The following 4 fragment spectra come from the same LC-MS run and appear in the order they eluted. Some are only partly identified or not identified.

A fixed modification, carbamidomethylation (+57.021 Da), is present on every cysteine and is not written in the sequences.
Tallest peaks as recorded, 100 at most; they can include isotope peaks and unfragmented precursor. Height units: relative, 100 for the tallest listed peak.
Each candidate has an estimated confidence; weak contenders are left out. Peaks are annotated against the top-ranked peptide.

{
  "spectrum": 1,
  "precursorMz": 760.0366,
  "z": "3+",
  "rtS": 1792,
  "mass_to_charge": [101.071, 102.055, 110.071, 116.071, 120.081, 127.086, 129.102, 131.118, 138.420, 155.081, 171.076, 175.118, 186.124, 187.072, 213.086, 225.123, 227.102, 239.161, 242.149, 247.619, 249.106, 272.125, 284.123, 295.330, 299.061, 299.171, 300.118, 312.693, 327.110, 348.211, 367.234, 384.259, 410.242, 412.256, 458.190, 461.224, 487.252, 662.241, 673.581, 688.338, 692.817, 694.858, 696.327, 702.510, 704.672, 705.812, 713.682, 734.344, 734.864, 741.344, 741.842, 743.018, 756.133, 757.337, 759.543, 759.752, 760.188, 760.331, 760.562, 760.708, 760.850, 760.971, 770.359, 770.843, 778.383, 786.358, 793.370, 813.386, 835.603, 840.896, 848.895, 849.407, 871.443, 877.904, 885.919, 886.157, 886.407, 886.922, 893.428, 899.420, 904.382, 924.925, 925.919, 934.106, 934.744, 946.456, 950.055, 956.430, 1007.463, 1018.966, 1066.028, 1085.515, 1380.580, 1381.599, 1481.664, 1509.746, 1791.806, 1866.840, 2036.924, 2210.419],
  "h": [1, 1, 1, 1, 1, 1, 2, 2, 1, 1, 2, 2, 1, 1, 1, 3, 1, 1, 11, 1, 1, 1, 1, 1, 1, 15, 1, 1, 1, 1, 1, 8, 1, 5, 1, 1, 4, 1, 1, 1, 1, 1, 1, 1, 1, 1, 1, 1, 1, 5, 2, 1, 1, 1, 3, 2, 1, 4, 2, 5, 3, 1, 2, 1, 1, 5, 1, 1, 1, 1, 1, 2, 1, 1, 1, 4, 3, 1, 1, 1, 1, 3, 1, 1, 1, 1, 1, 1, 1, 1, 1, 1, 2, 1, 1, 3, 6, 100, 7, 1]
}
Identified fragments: 813.386 is y6 | 840.896 is y13²⁺ | 1866.840 is y15 +AD | 2036.924 is y17 +GL | 1018.966 is y17²⁺ | 242.149 is b2 +IQ | 299.171 is b3 +G | 412.256 is b4 +L | 924.925 is y15-H2O²⁺ | 225.123 is b2-NH3 | 384.259 is a4 | 187.072 is int AD | 101.071 is immonium Q | 102.055 is immonium E | 120.081 is immonium F
Plausible peptides: {"IQGLADIYIFSEDTTYKWD": 0.60}
Measured neutral mass: 2277.088 Da

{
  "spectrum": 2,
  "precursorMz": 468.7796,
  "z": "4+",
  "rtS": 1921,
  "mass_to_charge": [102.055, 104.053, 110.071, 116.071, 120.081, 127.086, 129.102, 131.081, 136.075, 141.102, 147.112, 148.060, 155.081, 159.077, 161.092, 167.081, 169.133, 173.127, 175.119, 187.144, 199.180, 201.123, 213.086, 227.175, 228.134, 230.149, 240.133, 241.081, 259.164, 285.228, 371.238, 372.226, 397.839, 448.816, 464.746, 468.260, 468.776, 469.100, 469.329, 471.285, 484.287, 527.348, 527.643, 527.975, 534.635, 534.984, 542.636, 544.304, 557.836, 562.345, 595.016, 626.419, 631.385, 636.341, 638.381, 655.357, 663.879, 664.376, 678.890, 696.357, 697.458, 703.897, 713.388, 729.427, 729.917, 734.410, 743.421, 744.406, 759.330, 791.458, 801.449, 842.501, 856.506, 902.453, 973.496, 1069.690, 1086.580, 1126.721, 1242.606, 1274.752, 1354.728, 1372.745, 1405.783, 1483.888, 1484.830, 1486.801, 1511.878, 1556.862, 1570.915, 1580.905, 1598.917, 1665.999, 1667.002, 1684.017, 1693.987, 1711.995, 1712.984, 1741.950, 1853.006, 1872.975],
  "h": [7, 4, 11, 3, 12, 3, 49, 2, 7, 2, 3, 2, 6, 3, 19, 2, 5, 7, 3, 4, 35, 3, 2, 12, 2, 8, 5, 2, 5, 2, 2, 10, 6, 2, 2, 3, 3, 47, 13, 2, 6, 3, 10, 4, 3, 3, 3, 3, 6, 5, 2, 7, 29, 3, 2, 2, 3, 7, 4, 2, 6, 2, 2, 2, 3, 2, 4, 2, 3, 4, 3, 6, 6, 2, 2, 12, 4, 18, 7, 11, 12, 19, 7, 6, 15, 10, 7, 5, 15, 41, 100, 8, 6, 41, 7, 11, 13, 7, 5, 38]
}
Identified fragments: 161.092 is y2 +AA | 227.175 is b2 +LI | 527.348 is b5 +TKA | 626.419 is b6 +V | 697.458 is b7 +A | 1511.878 is b15 | 1598.917 is b16 +S | 1711.995 is b17 +L | 856.506 is b17²⁺ | 595.016 is b18³⁺ +A | 1086.580 is y11-H2O | 664.376 is y14-H2O²⁺ | 1741.950 is y18-NH3 | 1580.905 is b16-H2O | 791.458 is b16-NH3²⁺ | 1693.987 is b17-H2O | 199.180 is a2 | 1483.888 is a15 | 1570.915 is a16 | 468.776 is precursor⁴⁺ | 102.055 is immonium E | 1712.984 is b17 M+1
Plausible peptides: {"LITKAVAASKERSGVSLAA": 0.99}
Intensity explained: 36% | Bonds covered: 8 of 18 | Measured neutral mass: 1871.089 Da

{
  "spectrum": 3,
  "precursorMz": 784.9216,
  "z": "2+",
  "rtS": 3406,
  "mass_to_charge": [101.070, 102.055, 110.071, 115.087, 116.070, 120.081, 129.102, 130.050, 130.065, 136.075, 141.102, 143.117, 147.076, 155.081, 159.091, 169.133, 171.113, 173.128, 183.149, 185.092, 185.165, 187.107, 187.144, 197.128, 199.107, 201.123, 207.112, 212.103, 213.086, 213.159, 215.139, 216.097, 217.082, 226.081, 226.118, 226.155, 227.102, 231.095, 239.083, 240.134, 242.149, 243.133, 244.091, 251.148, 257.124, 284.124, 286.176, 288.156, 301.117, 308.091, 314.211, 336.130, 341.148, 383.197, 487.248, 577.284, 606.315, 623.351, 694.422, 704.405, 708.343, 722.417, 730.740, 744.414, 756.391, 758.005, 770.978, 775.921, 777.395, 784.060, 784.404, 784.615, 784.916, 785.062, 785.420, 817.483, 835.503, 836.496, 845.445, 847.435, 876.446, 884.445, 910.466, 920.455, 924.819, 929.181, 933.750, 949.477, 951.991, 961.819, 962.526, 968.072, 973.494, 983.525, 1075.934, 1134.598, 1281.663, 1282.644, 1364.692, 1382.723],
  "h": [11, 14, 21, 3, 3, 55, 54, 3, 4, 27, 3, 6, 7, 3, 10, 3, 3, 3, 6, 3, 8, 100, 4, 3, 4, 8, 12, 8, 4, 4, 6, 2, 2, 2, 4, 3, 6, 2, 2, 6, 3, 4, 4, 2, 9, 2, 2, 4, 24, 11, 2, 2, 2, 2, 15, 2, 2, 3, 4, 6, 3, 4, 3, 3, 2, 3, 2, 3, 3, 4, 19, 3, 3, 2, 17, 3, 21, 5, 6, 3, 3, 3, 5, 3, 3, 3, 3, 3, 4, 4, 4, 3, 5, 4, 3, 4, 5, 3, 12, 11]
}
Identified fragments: 187.107 is y2 +PA | 288.156 is y3 +T | 847.435 is y8 | 213.159 is b2 +LV | 314.211 is b3 +T | 722.417 is b7 | 835.503 is b8 +L | 1134.598 is b11 +PSD | 1281.663 is b12 +F | 1382.723 is b13 +T | 704.405 is b7-H2O | 817.483 is b8-H2O | 1364.692 is b13-H2O | 185.165 is a2 | 694.422 is a7 | 775.921 is precursor-H2O²⁺ | 784.916 is precursor²⁺ | 286.176 is int TLA | 110.071 is immonium H | 120.081 is immonium F
Plausible peptides: {"LVTLASHLPSDFTPA": 0.99}
Intensity explained: 37% | Bonds covered: 7 of 14 | From protein: Hemoglobin subunit alpha (HBA, P01966) | Location: 107-121 | Taxon: Bos taurus | Measured neutral mass: 1567.829 Da

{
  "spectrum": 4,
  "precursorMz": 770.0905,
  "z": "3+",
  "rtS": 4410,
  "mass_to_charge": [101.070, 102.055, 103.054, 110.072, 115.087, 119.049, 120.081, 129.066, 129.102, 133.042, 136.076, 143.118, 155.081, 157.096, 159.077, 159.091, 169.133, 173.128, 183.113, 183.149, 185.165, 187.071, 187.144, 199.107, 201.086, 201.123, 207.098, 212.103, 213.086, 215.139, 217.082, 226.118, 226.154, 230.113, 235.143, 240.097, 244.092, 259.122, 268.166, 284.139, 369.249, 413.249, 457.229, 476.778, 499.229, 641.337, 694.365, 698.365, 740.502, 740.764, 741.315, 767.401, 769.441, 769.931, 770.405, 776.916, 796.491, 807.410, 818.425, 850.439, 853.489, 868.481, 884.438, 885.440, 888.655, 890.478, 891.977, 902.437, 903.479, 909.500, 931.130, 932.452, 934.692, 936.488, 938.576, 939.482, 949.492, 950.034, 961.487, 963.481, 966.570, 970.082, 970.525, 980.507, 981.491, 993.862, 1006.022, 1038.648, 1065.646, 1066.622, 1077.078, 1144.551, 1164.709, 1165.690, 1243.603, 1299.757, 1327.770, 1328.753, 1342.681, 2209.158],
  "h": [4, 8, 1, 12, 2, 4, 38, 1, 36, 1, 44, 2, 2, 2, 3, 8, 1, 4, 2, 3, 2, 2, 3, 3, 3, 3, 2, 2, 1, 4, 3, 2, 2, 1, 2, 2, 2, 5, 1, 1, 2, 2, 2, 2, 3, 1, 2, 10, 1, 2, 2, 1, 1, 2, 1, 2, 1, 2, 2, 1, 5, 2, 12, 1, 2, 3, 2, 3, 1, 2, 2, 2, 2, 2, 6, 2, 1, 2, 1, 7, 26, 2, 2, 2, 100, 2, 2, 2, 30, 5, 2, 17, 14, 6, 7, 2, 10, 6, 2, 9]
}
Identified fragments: 698.365 is y5 | 884.438 is y6 +W | 981.491 is y7 +P | 1144.551 is y8 +Y | 1243.603 is y9 +V | 1342.681 is y10 +V | 2209.158 is y19 | 157.096 is b2 +VG | 853.489 is b9 | 966.570 is b10 +L | 1065.646 is b11 +V | 1164.709 is b12 +V | 1327.770 is b13 +Y | 963.481 is y7-H2O | 129.102 is a2 | 938.576 is a10 | 159.077 is int GE-CO | 187.071 is int GE | 201.086 is int EA | 212.103 is int TQ-H2O | 230.113 is int TQ | 244.092 is int GGE | 284.139 is int PW | 101.070 is immonium Q | 102.055 is immonium E | 120.081 is immonium F | 136.076 is immonium Y | 159.091 is immonium W | 885.440 is y6 M+1
Plausible peptides: {"VGGEALGRLLVVYPWTQRFF": 0.90}
Intensity explained: 72% | Bonds covered: 9 of 19 | Measured neutral mass: 2307.250 Da

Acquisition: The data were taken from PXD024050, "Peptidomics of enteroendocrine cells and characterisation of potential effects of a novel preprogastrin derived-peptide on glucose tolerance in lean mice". Sample species: Mus musculus. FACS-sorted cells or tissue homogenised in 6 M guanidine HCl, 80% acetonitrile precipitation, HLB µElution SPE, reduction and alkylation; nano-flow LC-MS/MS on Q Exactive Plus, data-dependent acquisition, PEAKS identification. These are peptides measured without any protease digest.